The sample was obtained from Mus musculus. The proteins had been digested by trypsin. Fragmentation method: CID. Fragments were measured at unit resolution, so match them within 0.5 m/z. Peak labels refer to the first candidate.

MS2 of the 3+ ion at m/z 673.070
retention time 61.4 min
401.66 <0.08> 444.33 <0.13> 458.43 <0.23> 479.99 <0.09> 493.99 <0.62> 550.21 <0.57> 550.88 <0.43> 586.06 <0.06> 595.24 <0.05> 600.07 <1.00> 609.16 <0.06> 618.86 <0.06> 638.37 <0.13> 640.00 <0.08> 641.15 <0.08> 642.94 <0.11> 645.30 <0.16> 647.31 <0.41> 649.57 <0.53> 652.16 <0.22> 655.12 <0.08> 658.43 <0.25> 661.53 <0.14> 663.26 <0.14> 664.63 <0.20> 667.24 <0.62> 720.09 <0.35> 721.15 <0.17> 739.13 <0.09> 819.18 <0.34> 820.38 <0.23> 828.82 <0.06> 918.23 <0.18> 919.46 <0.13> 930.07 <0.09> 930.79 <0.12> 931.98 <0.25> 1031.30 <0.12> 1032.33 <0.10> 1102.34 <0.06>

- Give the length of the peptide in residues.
  Peptide length = 14 residues.

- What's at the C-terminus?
  Arginine (R)

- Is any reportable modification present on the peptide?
  Yes: a TMT 6/10/11-plex tag on the N-terminus and a TMT 6/10/11-plex tag on K1.

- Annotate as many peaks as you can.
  [(663.26, "y5"), (720.09, "y6"), (819.18, "y7"), (918.23, "y8"), (1031.30, "y9"), (1102.34, "y10"), (458.43, "b4^2"), (493.99, "b5^2"), (550.21, "b6^2"), (600.07, "b7^2"), (649.57, "b8^2"), (828.82, "b12^2"), (401.66, "b3^2 or y7-NH3^2"), (667.24, "precursor-H2O^3"), (721.15, "y6 isotope"), (1032.33, "y9 isotope")]

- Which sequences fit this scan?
  (+229.16)-K(+229.16)TNLALVVGTNSWR
Certainty: 99%
Runners-up: none close

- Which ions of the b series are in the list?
  b4, b5, b6, b7, b8 and b12.

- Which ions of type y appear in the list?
  y5, y6, y7, y8, y9 and y10.

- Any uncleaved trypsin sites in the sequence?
  1 in total, after K1.